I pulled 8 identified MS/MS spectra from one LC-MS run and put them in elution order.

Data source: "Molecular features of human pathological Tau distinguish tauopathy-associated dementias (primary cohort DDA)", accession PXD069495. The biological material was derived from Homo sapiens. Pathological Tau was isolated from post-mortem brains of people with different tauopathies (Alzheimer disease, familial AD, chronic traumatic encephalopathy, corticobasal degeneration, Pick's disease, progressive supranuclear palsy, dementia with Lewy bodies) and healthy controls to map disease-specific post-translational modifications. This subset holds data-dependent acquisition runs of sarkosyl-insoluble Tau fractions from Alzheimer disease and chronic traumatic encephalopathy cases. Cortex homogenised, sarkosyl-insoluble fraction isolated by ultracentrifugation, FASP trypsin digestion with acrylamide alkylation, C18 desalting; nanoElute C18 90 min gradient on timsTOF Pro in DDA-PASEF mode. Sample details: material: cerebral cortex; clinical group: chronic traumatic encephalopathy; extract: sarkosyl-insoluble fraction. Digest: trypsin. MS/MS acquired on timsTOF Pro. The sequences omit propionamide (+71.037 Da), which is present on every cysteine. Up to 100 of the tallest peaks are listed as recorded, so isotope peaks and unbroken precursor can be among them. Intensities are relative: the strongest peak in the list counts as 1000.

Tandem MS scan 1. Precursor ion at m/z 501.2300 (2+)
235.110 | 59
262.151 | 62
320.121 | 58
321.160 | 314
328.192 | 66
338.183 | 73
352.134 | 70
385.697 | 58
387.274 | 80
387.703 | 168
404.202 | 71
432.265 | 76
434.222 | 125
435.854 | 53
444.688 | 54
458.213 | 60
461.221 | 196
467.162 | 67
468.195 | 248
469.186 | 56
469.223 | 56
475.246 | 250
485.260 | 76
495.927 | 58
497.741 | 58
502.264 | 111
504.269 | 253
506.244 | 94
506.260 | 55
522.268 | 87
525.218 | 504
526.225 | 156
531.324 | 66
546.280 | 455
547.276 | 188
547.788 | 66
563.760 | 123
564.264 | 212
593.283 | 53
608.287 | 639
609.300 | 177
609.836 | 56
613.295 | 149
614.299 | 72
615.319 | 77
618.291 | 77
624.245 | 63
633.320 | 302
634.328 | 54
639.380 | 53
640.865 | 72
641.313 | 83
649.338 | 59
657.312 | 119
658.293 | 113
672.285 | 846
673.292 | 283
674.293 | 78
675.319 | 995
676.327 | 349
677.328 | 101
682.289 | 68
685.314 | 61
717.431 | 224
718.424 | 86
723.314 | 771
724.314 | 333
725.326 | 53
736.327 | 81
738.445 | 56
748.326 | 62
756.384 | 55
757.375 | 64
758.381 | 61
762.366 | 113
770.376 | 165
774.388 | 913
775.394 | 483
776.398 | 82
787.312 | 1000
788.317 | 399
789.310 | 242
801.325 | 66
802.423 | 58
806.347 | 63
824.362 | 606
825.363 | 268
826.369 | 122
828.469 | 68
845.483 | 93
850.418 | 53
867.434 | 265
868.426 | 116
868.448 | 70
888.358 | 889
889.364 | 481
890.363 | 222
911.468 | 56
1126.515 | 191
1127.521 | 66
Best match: ITDFGM[Oxidation]CK [firm, 99%]
Precursor mass error: +9.6 ppm
Backbone bonds with an ion: 6 of 7
Order not shown by the fragments: C7-K8
Fragment ions: 321.16 -> y2 +CK, 468.20 -> y3 +M[Oxidation], 525.22 -> y4 +G, 672.29 -> y5 +F, 787.31 -> y6 +D, 888.36 -> y7 +T, 444.69 -> y7^2, 461.22 -> y4-CH4SO, 608.29 -> y5-CH4SO, 723.31 -> y6-CH4SO, 824.36 -> y7-CH4SO, 469.22 -> parent-CH4SO^2, 352.13 -> int(FGM[Oxidation]), 467.16 -> int(DFGM[Oxidation]), 526.23 -> y4 M+1, 673.29 -> y5 M+1, 674.29 -> y5 M+2, 724.31 -> y6-CH4SO M+1, 788.32 -> y6 M+1, 825.36 -> y7-CH4SO M+1, 826.37 -> y7-CH4SO M+2, 889.36 -> y7 M+1, 890.36 -> y7 M+2

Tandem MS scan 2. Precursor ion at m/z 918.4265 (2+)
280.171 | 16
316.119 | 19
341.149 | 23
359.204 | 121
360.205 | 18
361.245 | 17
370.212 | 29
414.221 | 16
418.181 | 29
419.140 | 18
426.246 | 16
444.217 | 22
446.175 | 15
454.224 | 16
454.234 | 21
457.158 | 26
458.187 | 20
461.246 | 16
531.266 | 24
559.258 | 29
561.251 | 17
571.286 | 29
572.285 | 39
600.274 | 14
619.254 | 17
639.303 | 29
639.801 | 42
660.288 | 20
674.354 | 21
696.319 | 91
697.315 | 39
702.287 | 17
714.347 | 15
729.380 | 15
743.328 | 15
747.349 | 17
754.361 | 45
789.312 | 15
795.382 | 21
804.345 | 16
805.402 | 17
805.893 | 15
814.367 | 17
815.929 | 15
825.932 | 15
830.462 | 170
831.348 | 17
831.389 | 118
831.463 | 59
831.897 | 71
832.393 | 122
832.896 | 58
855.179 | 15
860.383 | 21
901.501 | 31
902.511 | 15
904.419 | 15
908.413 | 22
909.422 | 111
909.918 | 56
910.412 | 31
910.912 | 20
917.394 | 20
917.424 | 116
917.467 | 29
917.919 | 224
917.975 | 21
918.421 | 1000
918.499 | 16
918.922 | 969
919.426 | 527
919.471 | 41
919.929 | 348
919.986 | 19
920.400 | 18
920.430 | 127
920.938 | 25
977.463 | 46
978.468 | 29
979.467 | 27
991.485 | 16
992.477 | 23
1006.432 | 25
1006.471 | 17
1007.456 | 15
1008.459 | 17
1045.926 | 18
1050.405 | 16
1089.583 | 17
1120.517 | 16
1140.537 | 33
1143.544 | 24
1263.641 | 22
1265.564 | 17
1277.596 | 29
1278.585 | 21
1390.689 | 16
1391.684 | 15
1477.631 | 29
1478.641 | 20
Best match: SSPCIHYFTGTPDPSR [firm, 99%]
Precursor mass error: +4.1 ppm
Backbone bonds with an ion: 8 of 15
Order not shown by the fragments: P3-C4, T9-T11, P12-D13, P14-R16
Fragment ions: 359.20 -> y3 +PSR, 571.29 -> y5 +PD, 977.46 -> y9, 1140.54 -> y10 +Y, 1277.60 -> y11 +H, 639.30 -> y11^2, 1390.69 -> y12 +I, 831.39 -> y14^2 +PC, 446.18 -> b4, 559.26 -> b5 +I, 696.32 -> b6 +H, 1006.43 -> b8 +YF, 1265.56 -> b11 +TGT, 1477.63 -> b13 +PD, 531.27 -> a5, 909.42 -> parent-H2O^2, 918.42 -> parent^2, 360.21 -> y3 M+1, 639.80 -> y11^2 M+1, 831.90 -> y14^2 M+1, 832.39 -> y14^2 M+2, 832.90 -> y14^2 M+3, 909.92 -> parent-H2O^2 M+1, 910.41 -> parent-H2O^2 M+2, 910.91 -> parent-H2O^2 M+3, 918.92 -> parent^2 M+1, 919.43 -> parent^2 M+2, 919.93 -> parent^2 M+3, 978.47 -> y9 M+1, 979.47 -> y9 M+2, 1391.68 -> y12 M+1, 1478.64 -> b13 M+1

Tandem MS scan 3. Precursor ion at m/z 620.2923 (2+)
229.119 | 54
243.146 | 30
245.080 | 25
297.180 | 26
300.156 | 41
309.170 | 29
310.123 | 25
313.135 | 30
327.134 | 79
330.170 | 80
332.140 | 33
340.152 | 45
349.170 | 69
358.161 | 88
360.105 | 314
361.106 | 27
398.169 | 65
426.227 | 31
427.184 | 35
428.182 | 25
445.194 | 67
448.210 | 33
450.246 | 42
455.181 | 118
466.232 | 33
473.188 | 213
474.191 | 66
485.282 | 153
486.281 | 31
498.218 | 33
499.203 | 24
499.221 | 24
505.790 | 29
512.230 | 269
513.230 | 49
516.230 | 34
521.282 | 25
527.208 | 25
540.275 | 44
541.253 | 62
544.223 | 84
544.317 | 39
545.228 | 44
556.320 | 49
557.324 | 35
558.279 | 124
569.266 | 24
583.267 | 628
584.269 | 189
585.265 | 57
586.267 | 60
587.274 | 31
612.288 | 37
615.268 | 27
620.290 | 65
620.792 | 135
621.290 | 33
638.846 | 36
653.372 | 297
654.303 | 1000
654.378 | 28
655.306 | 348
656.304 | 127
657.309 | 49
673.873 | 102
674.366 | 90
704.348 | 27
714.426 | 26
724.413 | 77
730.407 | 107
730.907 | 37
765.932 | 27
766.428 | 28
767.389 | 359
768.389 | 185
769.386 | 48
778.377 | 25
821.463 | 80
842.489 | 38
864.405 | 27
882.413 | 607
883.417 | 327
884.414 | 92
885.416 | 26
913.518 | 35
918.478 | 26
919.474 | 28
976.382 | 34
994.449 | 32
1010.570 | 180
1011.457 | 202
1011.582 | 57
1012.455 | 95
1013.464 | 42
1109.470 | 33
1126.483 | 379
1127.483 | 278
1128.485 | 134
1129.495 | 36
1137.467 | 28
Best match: LDEDLAAYCR [firm, 99%]
Precursor mass error: +8.0 ppm
Backbone bonds with an ion: 8 of 9
Order not shown by the fragments: C9-R10
Fragment ions: 349.17 -> y2 +CR, 512.23 -> y3 +Y, 583.27 -> y4 +A, 654.30 -> y5 +A, 767.39 -> y6 +L, 882.41 -> y7 +D, 1011.46 -> y8 +E, 1126.48 -> y9 +D, 229.12 -> b2 +LD, 358.16 -> b3 +E, 473.19 -> b4 +D, 586.27 -> b5 +L, 332.14 -> y2-NH3, 864.41 -> y7-H2O, 340.15 -> b3-H2O, 455.18 -> b4-H2O, 330.17 -> a3, 445.19 -> a4, 558.28 -> a5, 620.29 -> parent^2, 300.16 -> int(DLA), 360.11 -> int(DED), 361.11 -> int(DED) M+1, 474.19 -> b4 M+1, 513.23 -> y3 M+1, 584.27 -> y4 M+1, 587.27 -> b5 M+1, 655.31 -> y5 M+1, 656.30 -> y5 M+2, 657.31 -> y5 M+3, 768.39 -> y6 M+1, 769.39 -> y6 M+2, 883.42 -> y7 M+1, 884.41 -> y7 M+2, 885.42 -> y7 M+3, 1012.46 -> y8 M+1, 1013.46 -> y8 M+2, 1127.48 -> y9 M+1, 1128.49 -> y9 M+2, 1129.50 -> y9 M+3

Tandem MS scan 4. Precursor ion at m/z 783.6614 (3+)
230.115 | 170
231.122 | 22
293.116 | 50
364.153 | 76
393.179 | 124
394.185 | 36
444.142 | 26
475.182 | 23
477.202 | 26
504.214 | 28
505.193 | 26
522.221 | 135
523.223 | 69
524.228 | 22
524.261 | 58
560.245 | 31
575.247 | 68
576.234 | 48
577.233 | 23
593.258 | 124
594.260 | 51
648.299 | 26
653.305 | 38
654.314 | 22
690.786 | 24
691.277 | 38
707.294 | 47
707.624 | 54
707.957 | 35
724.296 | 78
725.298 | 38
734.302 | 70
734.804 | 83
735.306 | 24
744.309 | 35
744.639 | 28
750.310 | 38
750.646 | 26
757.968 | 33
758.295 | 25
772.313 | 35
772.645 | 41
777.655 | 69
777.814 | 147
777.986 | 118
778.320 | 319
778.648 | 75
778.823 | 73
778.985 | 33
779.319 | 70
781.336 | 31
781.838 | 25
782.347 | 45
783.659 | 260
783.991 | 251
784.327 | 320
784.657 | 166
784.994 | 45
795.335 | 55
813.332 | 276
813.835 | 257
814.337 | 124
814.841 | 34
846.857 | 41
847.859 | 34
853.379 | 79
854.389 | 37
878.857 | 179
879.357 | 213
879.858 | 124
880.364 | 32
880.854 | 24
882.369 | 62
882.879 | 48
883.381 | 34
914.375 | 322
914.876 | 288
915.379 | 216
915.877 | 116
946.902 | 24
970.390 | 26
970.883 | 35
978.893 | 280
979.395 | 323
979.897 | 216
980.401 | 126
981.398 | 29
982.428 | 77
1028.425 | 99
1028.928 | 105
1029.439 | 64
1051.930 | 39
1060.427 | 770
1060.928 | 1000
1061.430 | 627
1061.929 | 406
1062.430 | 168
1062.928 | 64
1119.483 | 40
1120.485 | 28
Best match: TQYEAMASSNM[Oxidation]HEAEEWYR [firm, 99%]
Precursor mass error: +6.4 ppm
Backbone bonds with an ion: 13 of 18
Order not shown by the fragments: T1-Q2, N10-M11, A14-E15, W17-R19
Fragment ions: 524.26 -> y3 +WYR, 653.31 -> y4 +E, 853.38 -> y6 +AE, 982.43 -> y7 +E, 1119.48 -> y8 +H, 560.25 -> y8^2, 690.79 -> y10^2 +NM[Oxidation], 734.30 -> y11^2 +S, 777.81 -> y12^2 +S, 813.33 -> y13^2 +A, 878.86 -> y14^2 +M, 914.38 -> y15^2 +A, 978.89 -> y16^2 +E, 1060.43 -> y17^2 +Y, 230.12 -> b2 +TQ, 393.18 -> b3 +Y, 522.22 -> b4 +E, 593.26 -> b5 +A, 724.30 -> b6 +M, 795.34 -> b7 +A, 882.37 -> b8 +S, 781.34 -> y13-CH4SO^2, 846.86 -> y14-CH4SO^2, 946.90 -> y16-CH4SO^2, 970.39 -> y16-NH3^2, 1028.43 -> y17-CH4SO^2, 504.21 -> b4-H2O, 505.19 -> b4-NH3, 575.25 -> b5-H2O, 576.23 -> b5-NH3, 777.66 -> parent-H2O^3, 777.99 -> parent-NH3^3, 783.66 -> parent^3, 293.12 -> int(YE), 364.15 -> int(YEA), 394.19 -> b3 M+1, 523.22 -> b4 M+1, 524.23 -> b4 M+2, 577.23 -> b5-NH3 M+1, 594.26 -> b5 M+1, 654.31 -> y4 M+1, 725.30 -> b6 M+1, 734.80 -> y11^2 M+1, 735.31 -> y11^2 M+2, 778.32 -> parent-NH3^3 M+1, 778.65 -> parent-NH3^3 M+2, 778.99 -> parent-NH3^3 M+3, 781.84 -> y13-CH4SO^2 M+1, 783.99 -> parent^3 M+1, 784.33 -> parent^3 M+2, 784.66 -> parent^3 M+3, 813.84 -> y13^2 M+1, 814.34 -> y13^2 M+2, 814.84 -> y13^2 M+3, 854.39 -> y6 M+1, 879.36 -> y14^2 M+1, 879.86 -> y14^2 M+2, 880.36 -> y14^2 M+3, 914.88 -> y15^2 M+1, 915.38 -> y15^2 M+2, 915.88 -> y15^2 M+3, 970.88 -> y16-NH3^2 M+1, 979.40 -> y16^2 M+1, 979.90 -> y16^2 M+2, 980.40 -> y16^2 M+3, 1028.93 -> y17-CH4SO^2 M+1, 1060.93 -> y17^2 M+1, 1061.43 -> y17^2 M+2, 1061.93 -> y17^2 M+3, 1120.49 -> y8 M+1

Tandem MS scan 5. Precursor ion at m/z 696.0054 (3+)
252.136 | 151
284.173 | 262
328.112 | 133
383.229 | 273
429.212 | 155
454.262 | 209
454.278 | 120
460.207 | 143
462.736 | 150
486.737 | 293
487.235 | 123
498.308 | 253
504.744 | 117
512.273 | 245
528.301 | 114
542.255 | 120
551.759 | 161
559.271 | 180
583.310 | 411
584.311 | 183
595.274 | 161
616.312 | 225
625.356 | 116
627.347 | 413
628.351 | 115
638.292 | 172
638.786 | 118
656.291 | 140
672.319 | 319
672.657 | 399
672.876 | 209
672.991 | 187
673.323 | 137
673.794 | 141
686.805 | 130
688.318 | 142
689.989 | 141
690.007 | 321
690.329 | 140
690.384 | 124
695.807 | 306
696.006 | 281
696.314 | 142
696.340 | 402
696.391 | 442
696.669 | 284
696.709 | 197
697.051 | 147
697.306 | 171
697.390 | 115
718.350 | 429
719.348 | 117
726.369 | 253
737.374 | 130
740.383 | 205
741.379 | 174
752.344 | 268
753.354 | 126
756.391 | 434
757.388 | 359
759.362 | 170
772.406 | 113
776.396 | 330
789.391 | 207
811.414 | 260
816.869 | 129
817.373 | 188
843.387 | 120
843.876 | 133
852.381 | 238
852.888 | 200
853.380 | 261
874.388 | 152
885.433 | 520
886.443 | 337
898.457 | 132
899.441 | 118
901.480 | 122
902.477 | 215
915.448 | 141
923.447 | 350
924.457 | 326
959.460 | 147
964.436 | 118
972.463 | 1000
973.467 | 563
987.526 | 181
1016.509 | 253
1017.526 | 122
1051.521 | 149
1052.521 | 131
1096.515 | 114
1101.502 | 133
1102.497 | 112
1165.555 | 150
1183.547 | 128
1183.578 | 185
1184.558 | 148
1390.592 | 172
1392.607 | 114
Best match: APTLAELDSSESEEETLHK [firm, 99%]
Precursor mass error: +9.3 ppm
Backbone bonds with an ion: 15 of 18
Order not shown by the fragments: T3-L4, T16-L17, H18-K19
Fragment ions: 284.17 -> y2 +HK, 498.31 -> y4 +TL, 627.35 -> y5 +E, 756.39 -> y6 +E, 885.43 -> y7 +E, 972.46 -> y8 +S, 486.74 -> y8^2, 1101.50 -> y9 +E, 638.29 -> y11^2 +SS, 1390.59 -> y12 +D, 752.34 -> y13^2 +L, 816.87 -> y14^2 +E, 852.38 -> y15^2 +A, 959.46 -> y17^2 +TL, 672.32 -> y18^3 +P, 383.23 -> b4, 454.26 -> b5 +A, 583.31 -> b6 +E, 811.41 -> b8 +LD, 898.46 -> b9 +S, 542.26 -> y9-H2O^2, 686.81 -> y12-H2O^2, 843.39 -> y15-H2O^2, 843.88 -> y15-NH3^2, 252.14 -> b3-H2O, 1096.52 -> b11-H2O, 1183.55 -> b12-H2O, 689.99 -> parent-H2O^3, 512.27 -> int(PTLAE), 625.36 -> int(PTLAEL), 487.24 -> y8^2 M+1, 584.31 -> b6 M+1, 628.35 -> y5 M+1, 672.66 -> y18^3 M+1, 672.99 -> y18^3 M+2, 673.32 -> y18^3 M+3, 690.33 -> parent-H2O^3 M+1, 757.39 -> y6 M+1, 817.37 -> y14^2 M+1, 852.89 -> y15^2 M+1, 886.44 -> y7 M+1, 973.47 -> y8 M+1, 1102.50 -> y9 M+1, 1184.56 -> b12-H2O M+1

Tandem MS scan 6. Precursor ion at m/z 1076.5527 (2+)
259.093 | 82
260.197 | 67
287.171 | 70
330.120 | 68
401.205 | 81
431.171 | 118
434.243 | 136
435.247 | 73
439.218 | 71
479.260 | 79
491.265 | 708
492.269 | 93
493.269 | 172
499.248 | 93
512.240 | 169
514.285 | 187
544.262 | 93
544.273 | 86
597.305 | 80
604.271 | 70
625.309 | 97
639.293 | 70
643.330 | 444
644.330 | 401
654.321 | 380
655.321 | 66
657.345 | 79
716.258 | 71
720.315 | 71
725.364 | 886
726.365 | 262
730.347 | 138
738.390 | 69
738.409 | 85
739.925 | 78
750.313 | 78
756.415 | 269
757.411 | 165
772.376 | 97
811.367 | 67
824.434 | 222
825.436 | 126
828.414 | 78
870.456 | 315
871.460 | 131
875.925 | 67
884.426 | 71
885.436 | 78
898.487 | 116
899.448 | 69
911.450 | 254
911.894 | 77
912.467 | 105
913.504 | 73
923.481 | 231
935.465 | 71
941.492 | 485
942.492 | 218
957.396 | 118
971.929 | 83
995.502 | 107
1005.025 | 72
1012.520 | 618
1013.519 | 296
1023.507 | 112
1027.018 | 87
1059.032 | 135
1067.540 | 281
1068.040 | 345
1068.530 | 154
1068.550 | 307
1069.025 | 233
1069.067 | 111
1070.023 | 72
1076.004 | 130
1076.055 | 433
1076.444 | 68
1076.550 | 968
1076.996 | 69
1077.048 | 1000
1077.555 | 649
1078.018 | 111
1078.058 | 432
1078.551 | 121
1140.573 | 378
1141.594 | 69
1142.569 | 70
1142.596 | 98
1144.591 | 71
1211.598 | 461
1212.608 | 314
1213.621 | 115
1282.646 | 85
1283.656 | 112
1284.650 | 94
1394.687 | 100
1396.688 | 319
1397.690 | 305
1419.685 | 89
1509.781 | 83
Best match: VLTAEELNAAQTSVAYGCIK [firm, 99%]
Precursor mass error: +1.2 ppm
Backbone bonds with an ion: 14 of 19
Order not shown by the fragments: L2-A4, Q11-S13, I19-K20
Fragment ions: 260.20 -> y2 +IK, 434.24 -> y3 +C, 491.27 -> y4 +G, 654.32 -> y5 +Y, 725.36 -> y6 +A, 824.43 -> y7 +V, 1211.60 -> y11, 1282.65 -> y12 +A, 1396.69 -> y13 +N, 1509.78 -> y14 +L, 884.43 -> y16^2 +EE, 1027.02 -> y19^2 +LTA, 514.29 -> b5, 643.33 -> b6 +E, 756.42 -> b7 +L, 870.46 -> b8 +N, 941.49 -> b9 +A, 1012.52 -> b10 +A, 597.31 -> y11-H2O^2, 875.93 -> y16-NH3^2, 738.41 -> b7-H2O, 923.48 -> b9-H2O, 995.50 -> b10-NH3, 913.50 -> a9, 1067.54 -> parent-H2O^2, 1076.55 -> parent^2, 259.09 -> int(EE), 435.25 -> y3 M+1, 492.27 -> y4 M+1, 655.32 -> y5 M+1, 726.37 -> y6 M+1, 757.41 -> b7 M+1, 825.44 -> y7 M+1, 871.46 -> b8 M+1, 942.49 -> b9 M+1, 1013.52 -> b10 M+1, 1068.04 -> parent-H2O^2 M+1, 1068.55 -> parent-H2O^2 M+2, 1077.05 -> parent^2 M+1, 1077.56 -> parent^2 M+2, 1078.06 -> parent^2 M+3, 1212.61 -> y11 M+1, 1213.62 -> y11 M+2, 1283.66 -> y12 M+1, 1284.65 -> y12 M+2, 1397.69 -> y13 M+1

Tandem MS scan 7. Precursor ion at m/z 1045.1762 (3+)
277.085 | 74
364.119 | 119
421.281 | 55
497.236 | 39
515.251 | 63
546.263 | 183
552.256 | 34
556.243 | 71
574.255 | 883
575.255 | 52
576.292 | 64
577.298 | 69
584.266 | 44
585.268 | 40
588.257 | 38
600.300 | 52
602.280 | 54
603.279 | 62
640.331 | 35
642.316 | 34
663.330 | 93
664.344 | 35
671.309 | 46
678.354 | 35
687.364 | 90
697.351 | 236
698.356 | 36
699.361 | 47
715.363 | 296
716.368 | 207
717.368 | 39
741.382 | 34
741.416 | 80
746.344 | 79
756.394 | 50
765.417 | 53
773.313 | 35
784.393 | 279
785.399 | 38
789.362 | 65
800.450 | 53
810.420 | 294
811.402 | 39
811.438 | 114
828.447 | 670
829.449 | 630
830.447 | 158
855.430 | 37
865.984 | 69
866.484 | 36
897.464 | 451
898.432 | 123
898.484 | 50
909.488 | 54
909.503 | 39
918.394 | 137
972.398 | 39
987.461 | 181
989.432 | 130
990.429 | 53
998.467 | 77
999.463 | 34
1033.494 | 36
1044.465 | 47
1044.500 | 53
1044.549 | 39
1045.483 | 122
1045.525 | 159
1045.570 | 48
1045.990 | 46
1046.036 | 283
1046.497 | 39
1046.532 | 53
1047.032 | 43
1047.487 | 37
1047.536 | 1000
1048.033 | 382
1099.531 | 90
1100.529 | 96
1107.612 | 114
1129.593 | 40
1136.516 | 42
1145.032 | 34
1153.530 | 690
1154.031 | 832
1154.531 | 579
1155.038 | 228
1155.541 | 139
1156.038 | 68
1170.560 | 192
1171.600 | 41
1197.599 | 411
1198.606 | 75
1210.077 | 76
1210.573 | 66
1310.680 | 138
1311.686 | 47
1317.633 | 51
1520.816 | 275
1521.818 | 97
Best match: LGGSAESLIPGFQSTQGDAFATTSFSAGTAEK [good, 90%]
Precursor mass error: +5.7 ppm
Backbone bonds with an ion: 11 of 31
Order not shown by the fragments: L1-E6, P10-F12, Q13-A19, T23-F25, A27-K32
Fragment ions: 576.29 -> y6, 663.33 -> y7 +S, 998.47 -> y10 +TSF, 1099.53 -> y11 +T, 1170.56 -> y12 +A, 1317.63 -> y13 +F, 1153.53 -> y23^2, 1210.08 -> y24^2 +I, 515.25 -> b6, 602.28 -> b7 +S, 715.36 -> b8 +L, 828.45 -> b9 +I, 1129.59 -> b12 +PGF, 497.24 -> b6-H2O, 584.27 -> b7-H2O, 697.35 -> b8-H2O, 687.36 -> a8, 800.45 -> a9, 698.36 -> b8-H2O M+1, 716.37 -> b8 M+1, 717.37 -> b8 M+2, 829.45 -> b9 M+1, 830.45 -> b9 M+2, 999.46 -> y10 M+1, 1100.53 -> y11 M+1, 1154.03 -> y23^2 M+1, 1154.53 -> y23^2 M+2, 1155.04 -> y23^2 M+3, 1210.57 -> y24^2 M+1

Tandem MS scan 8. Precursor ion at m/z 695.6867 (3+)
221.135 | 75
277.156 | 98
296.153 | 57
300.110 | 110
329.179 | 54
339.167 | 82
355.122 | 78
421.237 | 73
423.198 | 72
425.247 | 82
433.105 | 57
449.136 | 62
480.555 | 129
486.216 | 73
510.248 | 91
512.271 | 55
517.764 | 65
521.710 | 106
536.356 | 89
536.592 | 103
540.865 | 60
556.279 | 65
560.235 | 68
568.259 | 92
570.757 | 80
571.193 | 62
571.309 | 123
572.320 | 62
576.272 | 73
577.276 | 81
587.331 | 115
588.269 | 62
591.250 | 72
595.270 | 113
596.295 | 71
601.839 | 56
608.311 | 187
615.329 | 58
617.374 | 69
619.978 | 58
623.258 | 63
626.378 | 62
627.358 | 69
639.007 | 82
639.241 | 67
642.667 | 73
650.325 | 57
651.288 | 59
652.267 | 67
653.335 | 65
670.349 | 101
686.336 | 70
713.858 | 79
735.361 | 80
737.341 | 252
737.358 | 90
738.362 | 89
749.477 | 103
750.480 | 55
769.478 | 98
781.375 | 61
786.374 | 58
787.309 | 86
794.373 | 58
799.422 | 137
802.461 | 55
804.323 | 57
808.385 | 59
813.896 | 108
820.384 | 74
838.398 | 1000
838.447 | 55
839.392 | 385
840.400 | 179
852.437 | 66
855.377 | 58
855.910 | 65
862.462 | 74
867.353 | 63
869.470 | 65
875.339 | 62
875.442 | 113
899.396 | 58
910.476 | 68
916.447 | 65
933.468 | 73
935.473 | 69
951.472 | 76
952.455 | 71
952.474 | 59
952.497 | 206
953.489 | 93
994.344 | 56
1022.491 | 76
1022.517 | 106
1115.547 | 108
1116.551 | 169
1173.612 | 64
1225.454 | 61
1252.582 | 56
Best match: SLLEQDLATYITECSSLK [good, 90%]
Precursor mass error: +1.7 ppm
Backbone bonds with an ion: 7 of 17
Order not shown by the fragments: S1-Q5, A8-Y10, C14-K18
Fragment ions: 608.31 -> y5, 737.36 -> y6 +E, 838.40 -> y7 +T, 951.47 -> y8 +I, 571.31 -> b5, 686.34 -> b6 +D, 799.42 -> b7 +L, 820.38 -> y7-H2O, 933.47 -> y8-H2O, 852.44 -> b8-H2O, 953.49 -> b9-H2O, 1116.55 -> b10-H2O, 952.47 -> y8 M+1